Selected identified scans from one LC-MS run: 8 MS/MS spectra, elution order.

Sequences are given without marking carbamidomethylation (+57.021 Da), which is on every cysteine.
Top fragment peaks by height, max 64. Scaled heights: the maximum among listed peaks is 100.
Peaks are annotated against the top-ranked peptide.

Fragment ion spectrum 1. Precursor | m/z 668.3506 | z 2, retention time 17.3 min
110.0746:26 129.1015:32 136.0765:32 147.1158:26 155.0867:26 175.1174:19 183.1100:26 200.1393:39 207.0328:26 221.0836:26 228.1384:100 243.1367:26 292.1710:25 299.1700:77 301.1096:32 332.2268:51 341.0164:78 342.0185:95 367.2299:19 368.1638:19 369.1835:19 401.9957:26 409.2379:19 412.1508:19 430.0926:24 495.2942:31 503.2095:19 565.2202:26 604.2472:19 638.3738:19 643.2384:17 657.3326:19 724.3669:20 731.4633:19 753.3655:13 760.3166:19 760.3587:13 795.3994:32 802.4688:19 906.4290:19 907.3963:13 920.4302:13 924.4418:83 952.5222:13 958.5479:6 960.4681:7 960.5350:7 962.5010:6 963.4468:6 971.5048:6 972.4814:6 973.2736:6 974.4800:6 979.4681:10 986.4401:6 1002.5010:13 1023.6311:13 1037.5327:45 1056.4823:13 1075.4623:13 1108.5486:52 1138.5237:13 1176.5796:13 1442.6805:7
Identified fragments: 332.2268 (y3), 495.2942 (y4), 724.3669 (y6), 795.3994 (y7), 924.4418 (y8), 1037.5327 (y9), 1108.5486 (y10), 228.1384 (b2), 299.1700 (b3), 129.1015 (y1-H2O), 906.4290 (y8-H2O), 986.4401 (b9-H2O), 200.1393 (a2), 136.0765 (immonium Y)
Best match: LNAIEANDYKGK, 0.99
Precursor mass error: +2.7 ppm
Order not shown by the fragments: L1-N2, N7-D8, K10-K12

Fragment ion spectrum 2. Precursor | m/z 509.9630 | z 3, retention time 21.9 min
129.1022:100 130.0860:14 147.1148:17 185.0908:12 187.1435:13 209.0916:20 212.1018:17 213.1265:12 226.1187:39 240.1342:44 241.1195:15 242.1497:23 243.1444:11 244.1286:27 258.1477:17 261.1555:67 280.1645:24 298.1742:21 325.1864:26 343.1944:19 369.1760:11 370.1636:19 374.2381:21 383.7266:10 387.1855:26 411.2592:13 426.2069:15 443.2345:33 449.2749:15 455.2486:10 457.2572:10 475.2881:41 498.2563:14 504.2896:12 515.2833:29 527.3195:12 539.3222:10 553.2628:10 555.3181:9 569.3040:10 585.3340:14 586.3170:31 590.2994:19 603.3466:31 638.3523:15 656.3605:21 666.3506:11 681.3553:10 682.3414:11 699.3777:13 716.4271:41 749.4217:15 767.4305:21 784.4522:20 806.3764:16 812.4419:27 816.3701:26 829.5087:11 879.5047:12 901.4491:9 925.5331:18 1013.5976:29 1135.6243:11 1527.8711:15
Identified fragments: 147.1148 (y1), 261.1555 (y2), 374.2381 (y3), 475.2881 (y4), 603.3466 (y5), 716.4271 (y6), 829.5087 (y7), 1013.5976 (y9), 258.1477 (b2), 387.1855 (b3), 515.2833 (b4), 699.3777 (b6), 812.4419 (b7), 925.5331 (b8), 129.1022 (y1-H2O), 130.0860 (y1-NH3), 243.1444 (y2-H2O), 244.1286 (y2-NH3), 585.3340 (y5-H2O), 586.3170 (y5-NH3), 240.1342 (b2-H2O), 241.1195 (b2-NH3), 369.1760 (b3-H2O), 370.1636 (b3-NH3), 185.0908 (b3-H2O^2), 498.2563 (b4-NH3), 681.3553 (b6-H2O), 682.3414 (b6-NH3), 569.3040 (b10-NH3^2), 784.4522 (a7), 504.2896 (p-NH3^3), 1527.8711 (p), 242.1497 (int LQ), 280.1645 (int PSI-H2O), 298.1742 (int PSI), 325.1864 (int LQT-H2O), 343.1944 (int LQT), 411.2592 (int PSIL), 539.3222 (int PSILQ)
Best match: KEEKPSILQTINK, 0.99
Precursor mass error: +0.2 ppm
Order not shown by the fragments: K1-E2, P5-S6

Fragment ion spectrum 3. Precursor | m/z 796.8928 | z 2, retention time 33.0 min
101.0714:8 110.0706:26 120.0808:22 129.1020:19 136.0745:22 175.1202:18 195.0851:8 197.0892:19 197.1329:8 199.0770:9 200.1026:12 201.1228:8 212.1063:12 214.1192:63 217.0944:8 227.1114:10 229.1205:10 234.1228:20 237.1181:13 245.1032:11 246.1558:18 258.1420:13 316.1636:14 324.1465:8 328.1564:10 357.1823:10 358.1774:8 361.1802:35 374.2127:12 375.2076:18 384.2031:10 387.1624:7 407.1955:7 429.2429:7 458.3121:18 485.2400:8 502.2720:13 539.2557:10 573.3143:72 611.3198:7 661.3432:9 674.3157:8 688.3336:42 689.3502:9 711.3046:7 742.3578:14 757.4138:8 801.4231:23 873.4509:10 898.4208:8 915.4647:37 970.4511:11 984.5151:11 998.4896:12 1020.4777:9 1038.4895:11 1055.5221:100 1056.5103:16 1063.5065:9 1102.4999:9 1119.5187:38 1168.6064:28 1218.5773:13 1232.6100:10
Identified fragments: 175.1202 (y1), 246.1558 (y2), 374.2127 (y3), 502.2720 (y4), 573.3143 (y5), 688.3336 (y6), 801.4231 (y7), 915.4647 (y8), 1119.5187 (y10), 1232.6100 (y11), 214.1192 (b2), 361.1802 (b3), 1020.4777 (b9), 357.1823 (y3-NH3), 485.2400 (y4-NH3), 898.4208 (y8-NH3), 1055.5221 (y10-CH4SO), 1102.4999 (y10-NH3), 1168.6064 (y11-CH4SO), 197.0892 (b2-NH3), 200.1026 (int AQ), 101.0714 (immonium Q), 120.0808 (immonium F)
Best match: VNFLGM[Oxidation]NLDAQQAR, 0.99
Precursor mass error: -4.2 ppm
Order not shown by the fragments: V1-N2, G5-M6

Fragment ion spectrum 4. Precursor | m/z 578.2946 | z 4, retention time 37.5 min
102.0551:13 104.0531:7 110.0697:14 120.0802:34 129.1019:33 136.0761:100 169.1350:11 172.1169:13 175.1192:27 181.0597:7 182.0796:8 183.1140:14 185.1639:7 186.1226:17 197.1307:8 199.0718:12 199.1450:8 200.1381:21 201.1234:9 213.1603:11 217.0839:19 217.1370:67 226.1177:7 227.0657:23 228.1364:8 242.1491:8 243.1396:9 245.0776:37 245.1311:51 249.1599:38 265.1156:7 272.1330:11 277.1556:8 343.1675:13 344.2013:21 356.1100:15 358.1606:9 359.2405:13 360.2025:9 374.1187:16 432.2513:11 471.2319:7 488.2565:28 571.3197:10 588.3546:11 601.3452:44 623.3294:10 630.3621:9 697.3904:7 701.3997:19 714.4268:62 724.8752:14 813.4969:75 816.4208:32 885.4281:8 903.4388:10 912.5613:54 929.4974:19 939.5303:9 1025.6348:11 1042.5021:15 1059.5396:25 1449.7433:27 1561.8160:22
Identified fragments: 175.1192 (y1), 588.3546 (y5), 1059.5396 (y9), 724.8752 (y13^2), 1561.8160 (y14), 277.1556 (b2), 1042.5021 (y9-NH3), 249.1599 (a2), 356.1100 (int EDE-H2O), 358.1606 (int IED), 374.1187 (int EDE), 102.0551 (immonium E), 120.0802 (immonium F), 136.0761 (immonium Y)
Best match: YIEDEVLGFGKPVCDSLGRR, 0.90
Precursor mass error: +0.8 ppm
Order not shown by the fragments: Y1-I2, E3-V6, G8-K11, P12-D15, S16-R19
Looks chimeric with: MLVVLLQANR (2+), giving 245.1311 (b2), 344.2013 (b3), 488.2565 (y4), 601.3452 (y5), 714.4268 (y6), 813.4969 (y7), 912.5613 (y8)

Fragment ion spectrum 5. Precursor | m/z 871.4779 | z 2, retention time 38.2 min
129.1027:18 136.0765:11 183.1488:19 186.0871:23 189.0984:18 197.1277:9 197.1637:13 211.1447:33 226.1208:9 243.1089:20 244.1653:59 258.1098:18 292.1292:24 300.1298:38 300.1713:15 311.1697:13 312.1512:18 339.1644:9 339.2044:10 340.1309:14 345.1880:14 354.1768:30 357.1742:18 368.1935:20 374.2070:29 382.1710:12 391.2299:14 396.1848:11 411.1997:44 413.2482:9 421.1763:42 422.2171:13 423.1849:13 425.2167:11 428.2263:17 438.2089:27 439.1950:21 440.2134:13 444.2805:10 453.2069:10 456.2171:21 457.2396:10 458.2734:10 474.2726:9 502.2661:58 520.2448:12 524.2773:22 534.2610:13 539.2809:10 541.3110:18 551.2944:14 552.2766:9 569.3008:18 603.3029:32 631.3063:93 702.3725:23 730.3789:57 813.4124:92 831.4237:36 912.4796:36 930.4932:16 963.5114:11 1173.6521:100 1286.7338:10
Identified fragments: 244.1653 (y2), 444.2805 (y4), 963.5114 (y8), 1173.6521 (y10), 1286.7338 (y11), 456.2171 (b6), 569.3008 (b7), 438.2089 (b6-H2O), 439.1950 (b6-NH3), 551.2944 (b7-H2O), 552.2766 (b7-NH3), 129.1027 (a2), 428.2263 (a6), 541.3110 (a7), 243.1089 (int GGQ), 300.1298 (int GGGQ), 339.1644 (int QEV-H2O), 339.2044 (int QIP), 357.1742 (int QEV), 374.2070 (int PLY), 502.2661 (int PLYQ), 631.3063 (int PLYQE), 730.3789 (int PLYQEV), 136.0765 (immonium Y)
Best match: GVGGGQIPLYQEVTVPK, 0.90
Precursor mass error: +0.1 ppm
Order not shown by the fragments: G1-Q6, P8-L9, Y10-V13, T14-V15, P16-K17

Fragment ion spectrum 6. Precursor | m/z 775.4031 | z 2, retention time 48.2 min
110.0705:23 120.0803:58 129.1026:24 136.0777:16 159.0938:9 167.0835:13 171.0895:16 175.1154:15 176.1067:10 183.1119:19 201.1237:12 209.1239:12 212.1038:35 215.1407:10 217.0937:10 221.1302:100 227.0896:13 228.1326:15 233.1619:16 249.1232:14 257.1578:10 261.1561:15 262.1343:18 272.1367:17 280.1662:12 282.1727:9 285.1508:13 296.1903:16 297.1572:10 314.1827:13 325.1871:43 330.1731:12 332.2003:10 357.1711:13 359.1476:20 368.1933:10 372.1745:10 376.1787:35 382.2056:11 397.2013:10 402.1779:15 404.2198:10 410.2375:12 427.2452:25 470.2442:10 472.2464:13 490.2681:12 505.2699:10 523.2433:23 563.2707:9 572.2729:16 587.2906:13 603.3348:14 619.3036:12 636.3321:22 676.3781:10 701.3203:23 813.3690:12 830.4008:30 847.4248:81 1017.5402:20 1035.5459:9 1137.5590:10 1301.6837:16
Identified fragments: 376.1787 (y3), 523.2433 (y4), 636.3321 (y5), 847.4248 (y7), 1017.5402 (y9), 1301.6837 (y13), 249.1232 (b2), 129.1026 (y1-H2O), 619.3036 (y5-NH3), 830.4008 (y7-NH3), 472.2464 (y8-NH3^2), 402.1779 (b5-H2O), 572.2729 (b7-H2O), 221.1302 (a2), 228.1326 (int GGL), 325.1871 (int LPN), 382.2056 (int GLPN), 701.3203 (int PNLFND), 120.0803 (immonium F)
Best match: TFGGGLGLPNLFNDK, 0.90
Precursor mass error: -1.3 ppm
Order not shown by the fragments: T1-F2, G3-L6, G7-L8, P9-N10, N13-K15

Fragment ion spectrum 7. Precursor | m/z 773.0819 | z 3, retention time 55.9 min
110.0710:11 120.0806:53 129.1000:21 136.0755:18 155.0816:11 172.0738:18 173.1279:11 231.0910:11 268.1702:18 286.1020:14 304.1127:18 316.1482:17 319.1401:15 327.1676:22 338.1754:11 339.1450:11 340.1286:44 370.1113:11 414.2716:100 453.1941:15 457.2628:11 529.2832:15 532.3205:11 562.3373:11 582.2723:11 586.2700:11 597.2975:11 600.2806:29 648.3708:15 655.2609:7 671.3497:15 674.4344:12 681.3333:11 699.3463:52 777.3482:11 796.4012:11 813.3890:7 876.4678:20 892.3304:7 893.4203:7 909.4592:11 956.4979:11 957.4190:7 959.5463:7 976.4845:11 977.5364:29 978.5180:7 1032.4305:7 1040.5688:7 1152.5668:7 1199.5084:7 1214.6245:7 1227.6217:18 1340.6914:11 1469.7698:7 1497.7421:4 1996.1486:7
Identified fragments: 414.2716 (y4), 674.4344 (y6), 977.5364 (y9), 600.2806 (b5), 699.3463 (b6), 796.4012 (b7), 1227.6217 (b11), 1340.6914 (b12), 582.2723 (b5-H2O), 681.3333 (b6-H2O), 671.3497 (a6), 155.0816 (int PG), 172.0738 (int NG), 286.1020 (int TSD-H2O), 304.1127 (int TSD), 319.1401 (int FNG), 340.1286 (int SHD), 110.0710 (immonium H), 120.0806 (immonium F)
Best match: FLSHDVPLFNGITSDLFPGIK, 0.90
Precursor mass error: +3.6 ppm
Order not shown by the fragments: F1-D5, L8-G11, T13-D15, L16-F17, P18-K21

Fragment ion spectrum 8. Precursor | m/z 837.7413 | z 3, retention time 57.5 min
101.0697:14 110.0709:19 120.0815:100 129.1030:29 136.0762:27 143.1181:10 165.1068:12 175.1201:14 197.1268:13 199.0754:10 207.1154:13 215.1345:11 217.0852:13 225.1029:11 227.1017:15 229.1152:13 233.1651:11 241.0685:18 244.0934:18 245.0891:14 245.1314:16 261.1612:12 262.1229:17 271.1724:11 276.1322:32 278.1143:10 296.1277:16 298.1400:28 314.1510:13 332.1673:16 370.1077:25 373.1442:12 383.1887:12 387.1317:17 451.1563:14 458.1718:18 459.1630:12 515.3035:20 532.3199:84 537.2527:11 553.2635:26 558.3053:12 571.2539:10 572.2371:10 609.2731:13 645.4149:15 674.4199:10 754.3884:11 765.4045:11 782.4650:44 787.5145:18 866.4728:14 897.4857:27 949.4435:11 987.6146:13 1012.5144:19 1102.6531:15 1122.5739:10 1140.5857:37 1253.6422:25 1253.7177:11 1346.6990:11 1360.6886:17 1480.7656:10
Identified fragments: 175.1201 (y1), 532.3199 (y4), 645.4149 (y5), 782.4650 (y6), 897.4857 (y7), 1012.5144 (y8), 1140.5857 (y9), 1253.6422 (y10), 1480.7656 (y13), 271.1724 (y2-NH3), 515.3035 (y4-NH3), 1122.5739 (y9-H2O), 278.1143 (int GYG), 101.0697 (immonium Q), 110.0709 (immonium H), 120.0815 (immonium F), 136.0762 (immonium Y)
Best match: [Gln->pyro-Glu]-QYFQNFGYGGLIQDDHIPFLR, 0.90
Precursor mass error: +0.1 ppm
Order not shown by the fragments: Q1-Y8, G9-L11, P18-L20

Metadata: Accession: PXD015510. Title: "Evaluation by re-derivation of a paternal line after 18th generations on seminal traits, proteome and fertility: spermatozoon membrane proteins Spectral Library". The material is from Oryctolagus cuniculus cuniculus. Conditions of this sample: strain: paternal line R; material: spermatozoa. The peptides come from proteins digested with trypsin. Instrument: TripleTOF 5600.